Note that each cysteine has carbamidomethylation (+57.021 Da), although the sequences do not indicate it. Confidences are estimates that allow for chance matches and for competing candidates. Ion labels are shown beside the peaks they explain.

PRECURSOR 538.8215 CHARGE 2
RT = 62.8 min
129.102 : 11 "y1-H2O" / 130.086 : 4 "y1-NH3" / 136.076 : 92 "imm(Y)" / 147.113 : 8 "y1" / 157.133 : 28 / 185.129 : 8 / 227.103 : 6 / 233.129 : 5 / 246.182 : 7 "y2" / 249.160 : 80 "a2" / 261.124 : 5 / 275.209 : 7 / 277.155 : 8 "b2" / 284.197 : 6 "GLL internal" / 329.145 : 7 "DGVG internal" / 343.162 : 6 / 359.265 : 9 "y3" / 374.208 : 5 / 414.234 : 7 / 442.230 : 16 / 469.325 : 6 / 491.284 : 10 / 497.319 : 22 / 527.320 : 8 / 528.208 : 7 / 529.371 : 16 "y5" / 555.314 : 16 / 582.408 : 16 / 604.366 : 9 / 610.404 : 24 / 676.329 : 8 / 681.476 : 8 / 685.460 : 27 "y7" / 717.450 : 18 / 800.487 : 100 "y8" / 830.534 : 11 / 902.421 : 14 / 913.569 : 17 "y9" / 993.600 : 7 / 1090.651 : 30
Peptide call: YIDGVGLLVK
Confidence: secure
Elemental formula: C51H85N11O14
Cleavages seen: 7 of 9
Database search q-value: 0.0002
Observed mass: 1075.628 Da
Residues whose order the peaks leave open: G4-V5, G6-L7

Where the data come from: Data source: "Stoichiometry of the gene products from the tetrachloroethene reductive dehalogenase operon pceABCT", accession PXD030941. Protease used: trypsin. Instrument: Orbitrap Exploris 480.